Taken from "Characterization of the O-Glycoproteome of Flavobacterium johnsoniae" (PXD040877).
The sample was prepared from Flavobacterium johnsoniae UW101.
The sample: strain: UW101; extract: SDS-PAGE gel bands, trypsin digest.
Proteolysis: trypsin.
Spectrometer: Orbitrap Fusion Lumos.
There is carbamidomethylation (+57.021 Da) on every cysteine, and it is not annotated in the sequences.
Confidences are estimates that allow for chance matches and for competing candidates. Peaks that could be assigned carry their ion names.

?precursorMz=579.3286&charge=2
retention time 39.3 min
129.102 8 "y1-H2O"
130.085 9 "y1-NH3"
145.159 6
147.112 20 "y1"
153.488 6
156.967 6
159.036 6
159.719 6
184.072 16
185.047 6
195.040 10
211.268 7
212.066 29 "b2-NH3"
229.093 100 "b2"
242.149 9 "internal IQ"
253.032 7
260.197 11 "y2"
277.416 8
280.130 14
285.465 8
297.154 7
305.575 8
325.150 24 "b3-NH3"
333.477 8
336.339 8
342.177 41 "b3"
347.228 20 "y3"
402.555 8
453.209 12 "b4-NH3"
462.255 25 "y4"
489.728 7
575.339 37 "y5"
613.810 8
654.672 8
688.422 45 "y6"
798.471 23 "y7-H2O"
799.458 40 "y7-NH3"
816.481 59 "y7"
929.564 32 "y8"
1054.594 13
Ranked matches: {"NNIQLLDSLK": "firm, 99%"}
Modifications: none
Elemental formula: C50H88N14O17
Calculated mass: 1156.6452 Da
Precursor mass error: -2.2 ppm
Explained intensity: 75%
Bonds covered: 8 of 9
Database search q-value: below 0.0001
Measured neutral mass: 1156.643 Da
Order not shown by the fragments: none